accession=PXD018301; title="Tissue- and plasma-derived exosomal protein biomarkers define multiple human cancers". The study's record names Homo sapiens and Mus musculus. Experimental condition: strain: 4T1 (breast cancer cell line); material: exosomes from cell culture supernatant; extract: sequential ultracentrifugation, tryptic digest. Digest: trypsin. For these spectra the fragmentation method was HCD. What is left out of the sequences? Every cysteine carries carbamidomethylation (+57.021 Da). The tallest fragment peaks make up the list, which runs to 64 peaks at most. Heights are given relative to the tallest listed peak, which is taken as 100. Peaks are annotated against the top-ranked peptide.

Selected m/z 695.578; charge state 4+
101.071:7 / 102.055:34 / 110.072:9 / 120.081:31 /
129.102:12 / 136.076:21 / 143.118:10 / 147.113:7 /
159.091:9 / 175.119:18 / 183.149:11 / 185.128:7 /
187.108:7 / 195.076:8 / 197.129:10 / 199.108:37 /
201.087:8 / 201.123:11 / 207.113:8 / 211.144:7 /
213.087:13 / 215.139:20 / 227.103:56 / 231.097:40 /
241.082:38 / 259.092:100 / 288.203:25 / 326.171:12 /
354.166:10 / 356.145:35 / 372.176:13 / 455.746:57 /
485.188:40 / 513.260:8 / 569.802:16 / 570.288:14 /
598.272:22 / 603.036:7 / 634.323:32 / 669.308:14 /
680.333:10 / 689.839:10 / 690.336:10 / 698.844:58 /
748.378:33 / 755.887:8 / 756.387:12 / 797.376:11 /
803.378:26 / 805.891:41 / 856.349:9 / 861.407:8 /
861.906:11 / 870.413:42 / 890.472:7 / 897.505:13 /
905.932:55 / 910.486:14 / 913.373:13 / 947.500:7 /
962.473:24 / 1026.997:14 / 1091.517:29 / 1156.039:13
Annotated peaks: 175.119 [y(1) +R], 288.203 [y(2) +L], 910.486 [y(7)], 455.746 [y(7)++], 513.260 [y(8)++ +D], 569.802 [y(9)++ +I], 634.323 [y(10)++ +E], 698.844 [y(11)++ +E], 748.378 [y(12)++ +V], 805.891 [y(13)++ +D], 870.413 [y(14)++ +E], 905.932 [y(15)++ +A], 962.473 [y(16)++ +L], 1026.997 [y(17)++ +E], 1091.517 [y(18)++ +E], 1156.039 [y(19)++ +E], 803.378 [y(20)+++ +P], 259.092 [b(2) +EE], 372.176 [b(3) +I], 598.272 [b(5) +PE], 856.349 [b(7) +EE], 689.839 [y(11)-H2O++], 690.336 [y(11)-NH3++], 797.376 [y(13)-NH3++], 861.407 [y(14)-H2O++], 861.906 [y(14)-NH3++], 241.082 [b(2)-H2O], 354.166 [b(3)-H2O], 102.055 [a(1)], 231.097 [a(2)], 183.149 [int(IP-CO)], 185.128 [int(LA)], 199.108 [int(PE-CO)], 201.087 [int(AE)], 211.144 [int(IP)], 227.103 [int(PE)], 356.145 [int(PEE)], 485.188 [int(PEEE)], 669.308 [int(PEEELA)], 110.072 [immonium H]
First choice: EEIPEEELAEDVEEIDHAERELR
Estimated probability: 99%
Alternatives: none
Mods: none | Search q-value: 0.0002 | Residues whose order the peaks leave open: H17-E21